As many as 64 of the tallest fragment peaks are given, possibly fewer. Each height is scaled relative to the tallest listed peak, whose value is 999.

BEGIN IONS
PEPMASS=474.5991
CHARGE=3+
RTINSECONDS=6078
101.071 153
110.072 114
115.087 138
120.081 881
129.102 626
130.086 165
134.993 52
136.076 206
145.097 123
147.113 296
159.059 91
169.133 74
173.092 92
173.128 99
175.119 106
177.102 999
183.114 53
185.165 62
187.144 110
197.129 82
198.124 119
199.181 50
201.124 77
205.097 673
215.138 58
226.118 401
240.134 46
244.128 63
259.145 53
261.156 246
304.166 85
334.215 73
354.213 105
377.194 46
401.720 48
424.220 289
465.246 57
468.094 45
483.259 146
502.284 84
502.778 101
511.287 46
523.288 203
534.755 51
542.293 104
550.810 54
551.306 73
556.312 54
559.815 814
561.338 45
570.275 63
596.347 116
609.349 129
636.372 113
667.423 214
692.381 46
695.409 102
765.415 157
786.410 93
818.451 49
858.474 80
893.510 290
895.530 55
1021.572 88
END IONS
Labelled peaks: 147.113: y1+ +K, 261.156: y2+ +N, 424.220: y3+ +Y, 523.288: y4+ +V, 636.372: y5+ +I, 765.415: y6+ +E, 893.510: y7+ +K, 1021.572: y8+ +Q, 511.287: y8++, 559.815: y9++ +P, 609.349: y10++ +V, 205.097: b2+ +GF, 304.166: b3+ +V, 786.410: b7+, 129.102: y1-H2O+, 130.086: y1-NH3+, 244.128: y2-NH3+, 502.284: y8-H2O++, 502.778: y8-NH3++, 550.810: y9-H2O++, 551.306: y9-NH3++, 177.102: a2+, 169.133: internal-VP-CO, 197.129: internal-VP, 198.124: internal-PQ-CO, 226.118: internal-PQ, 354.213: internal-PQK, 483.259: internal-PQKE, 695.409: internal-PQKEIV, 101.071: immonium Q, 120.081: immonium F, 136.076: immonium Y
Candidates:
1. GFVPQKEIVYNK: confident
Calculated mass: 1420.7715 Da; Matched intensity: 76%; Bonds covered: 10 of 11; Protein match: Proteasome activator complex subunit 4 (PSME4, Q14997); Residues: 25-36; Protein's organism: Homo sapiens; Residues whose order the peaks leave open: G1-F2

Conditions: The biological material was derived from Homo sapiens. The sample: strain: HCC1937; material: cells; extract: HLA class I bound peptides (immunoprecipitation); method: Q Exactive. MS2 fragmentation method: HCD.